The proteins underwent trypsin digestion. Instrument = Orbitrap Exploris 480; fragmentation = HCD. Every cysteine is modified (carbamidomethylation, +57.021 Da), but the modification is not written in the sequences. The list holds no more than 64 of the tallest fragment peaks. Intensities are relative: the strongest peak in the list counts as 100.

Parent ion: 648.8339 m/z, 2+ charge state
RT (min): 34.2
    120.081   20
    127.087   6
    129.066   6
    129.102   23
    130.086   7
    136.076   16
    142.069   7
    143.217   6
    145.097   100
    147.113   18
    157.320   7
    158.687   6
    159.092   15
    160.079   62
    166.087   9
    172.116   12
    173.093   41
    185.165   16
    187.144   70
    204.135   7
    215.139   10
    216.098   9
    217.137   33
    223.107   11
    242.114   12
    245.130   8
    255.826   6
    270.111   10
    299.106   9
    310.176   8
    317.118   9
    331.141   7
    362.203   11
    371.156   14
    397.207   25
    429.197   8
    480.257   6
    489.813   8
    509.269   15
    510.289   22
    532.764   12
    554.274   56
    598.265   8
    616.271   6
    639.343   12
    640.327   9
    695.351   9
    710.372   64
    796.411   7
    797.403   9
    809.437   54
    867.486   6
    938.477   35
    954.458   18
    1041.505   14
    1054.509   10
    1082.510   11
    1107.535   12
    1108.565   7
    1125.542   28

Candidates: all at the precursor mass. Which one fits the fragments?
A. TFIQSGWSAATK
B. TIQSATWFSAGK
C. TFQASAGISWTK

B (TIQSATWFSAGK).

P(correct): 99%
Annotated peaks: 187.144 a2+, 129.102 y1-H2O+, 120.081 imm. F, 147.113 y1+, 954.458 y9+, 509.269 y5+, 159.092 imm. W, 532.764 y10-H2O++, 362.203 y4+, 1082.510 y10+, 215.139 b2+, 640.327 p-NH3++, 695.351 y6+, 216.098 internal SAG, 130.086 y1-NH3+, 204.135 y2+, 796.411 y7+